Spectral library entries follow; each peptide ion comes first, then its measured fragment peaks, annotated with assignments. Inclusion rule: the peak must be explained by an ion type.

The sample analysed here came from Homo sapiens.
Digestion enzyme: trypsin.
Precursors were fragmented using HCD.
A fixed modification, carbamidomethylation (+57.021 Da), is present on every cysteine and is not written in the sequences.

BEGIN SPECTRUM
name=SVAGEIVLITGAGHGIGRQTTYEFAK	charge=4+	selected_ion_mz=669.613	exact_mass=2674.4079
#mz,Relative intensity,assignment
102.06,3.26,immonium E
120.08,2.38,immonium F
129.07,7.70,int(AG)
129.10,3.95,y(1)-18
130.09,2.36,y(1)-17
147.11,3.97,y(1)
159.11,100.00,a(2)
171.11,1.41,int(VA)
185.17,9.72,int(IV-28)
187.07,5.32,int(GE)
187.11,36.62,b(2)
197.13,2.05,int(IT-18)
199.18,4.27,int(LI-28)
213.16,11.60,int(IV)
215.14,3.89,int(IT)
218.15,3.50,y(2)
227.18,2.01,int(LI)
230.11,1.78,int(QT)
243.13,4.41,int(EI)
258.11,19.86,int(AGE)
258.15,4.69,b(3)
272.16,1.40,int(ITG)
300.16,8.78,int(GEI)
326.24,3.51,int(IVL)
342.20,1.26,int(EIV)
343.20,5.72,int(ITGA)
357.18,3.11,int(VAGE)
365.22,5.14,y(3)
371.19,8.89,int(AGEI)
399.23,3.86,int(GEIV)
426.20,2.53,b(5)-18
444.21,1.33,b(5)
494.26,1.45,y(4)
564.96,1.68,y(16)^3
598.64,3.88,y(17)^3
636.33,3.05,y(18)^3
674.03,2.67,y(19)^3
685.86,2.52,y(12)^2
707.05,1.59,y(20)^3
754.39,1.62,y(13)^2
782.90,3.75,y(14)^2
818.42,2.64,y(15)^2
846.93,13.31,y(16)^2
888.45,1.31,y(17)-18^2
888.95,1.72,y(17)-17^2
897.45,24.76,y(17)^2
945.49,1.28,y(18)-17^2
953.99,16.00,y(18)^2
1010.54,16.81,y(19)^2
1060.07,7.56,y(20)^2
END SPECTRUM
Posterior probability: 0.99

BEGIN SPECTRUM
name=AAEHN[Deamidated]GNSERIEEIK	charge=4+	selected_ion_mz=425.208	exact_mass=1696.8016
#mz,Relative intensity,assignment
102.06,25.56,immonium E
110.07,71.63,immonium H
115.09,58.69,a(2)
129.10,73.19,y(1)-18
130.09,65.28,y(1)-17
143.08,28.00,b(2)
147.11,100.00,y(1)
173.09,20.85,int(AE-28)
201.09,11.96,int(AE)
242.19,9.75,y(2)-18
249.10,34.74,int(EH-18)
253.09,10.81,int(HN[Deamidated])
260.20,87.70,y(2)
267.11,31.30,int(EH)
320.13,8.09,int(AEH-18)
338.15,20.53,int(AEH)
453.17,9.87,int(AEHN[Deamidated])
476.24,78.52,y(12)^3
502.28,15.99,y(8)^2
519.25,14.10,y(13)^3
542.93,50.00,y(14)^3
587.81,40.01,y(10)^2
636.81,12.93,y(11)-17^2
645.32,58.25,y(11)^2
705.34,7.34,y(12)-17^2
713.85,17.35,y(12)^2
END SPECTRUM
Posterior probability: 0.98